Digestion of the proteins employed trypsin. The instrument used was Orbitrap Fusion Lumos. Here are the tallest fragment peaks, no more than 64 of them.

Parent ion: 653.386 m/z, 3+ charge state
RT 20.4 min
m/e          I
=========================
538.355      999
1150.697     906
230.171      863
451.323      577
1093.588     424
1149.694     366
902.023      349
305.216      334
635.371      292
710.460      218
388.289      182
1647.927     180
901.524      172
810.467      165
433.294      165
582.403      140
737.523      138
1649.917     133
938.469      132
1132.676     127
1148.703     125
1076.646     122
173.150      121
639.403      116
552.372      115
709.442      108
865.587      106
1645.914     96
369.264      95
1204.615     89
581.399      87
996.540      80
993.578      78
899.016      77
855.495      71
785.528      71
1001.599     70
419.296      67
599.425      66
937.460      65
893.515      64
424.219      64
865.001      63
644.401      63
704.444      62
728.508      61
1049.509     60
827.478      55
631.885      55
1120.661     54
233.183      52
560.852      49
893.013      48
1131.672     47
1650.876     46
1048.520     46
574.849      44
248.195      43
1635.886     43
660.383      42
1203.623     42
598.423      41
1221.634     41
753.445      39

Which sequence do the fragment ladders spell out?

Precursor m/z 653.386 at 3+ works out to 1957.136 Da neutral mass.

For the y series, read from the C-terminus and start from water plus a proton (19.018):
y1 451.323: +432.305 = K(+304.21)
y2 552.372: +101.049 = T
y3 639.403: +87.031 = S
y4 753.445: +114.042 = N
y5 810.467: +57.022 = G
y(n) 996.540: +186.073 = a gap, perhaps W, or A + D, or E + G
y(n) 1093.588: +97.048 = P
y(n) 1221.634: +128.046 = Q
End of the y ladder to MH+: 736.51 = K(+304.21) with the terminal +304.21

Beginning at a proton (1.007), read the b ions from the N-terminus:
b1 737.523: +736.516 = K(+304.21) with the terminal +304.21
b2 865.587: +128.064 = Q
b(n) 1148.703: +283.116 = a gap, perhaps P + W

Result: (tmtpro)-K(tmtpro)QP{186.073}GNSTK(tmtpro), incomplete where a mass is shown.

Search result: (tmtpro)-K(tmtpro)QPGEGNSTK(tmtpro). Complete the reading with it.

- GE: calculated 186.064, observed 186.073
Its calculated mass is 1957.141 Da, and the precursor gives 1957.136.

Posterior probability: 0.90
Fragment assignments:
451.323,y_1
1093.588,y_8
305.216,whole tag
810.467,y_5
433.294,b_2++
737.523,b_1
1148.703,b_5
639.403,y_3
552.372,y_2
865.587,b_2
369.264,b_1++
1204.615,y_9-NH3
996.540,y_7
1131.672,b_5-NH3
574.849,b_5++
660.383,b_7++
1203.623,y_9-H2O
1221.634,y_9
753.445,y_4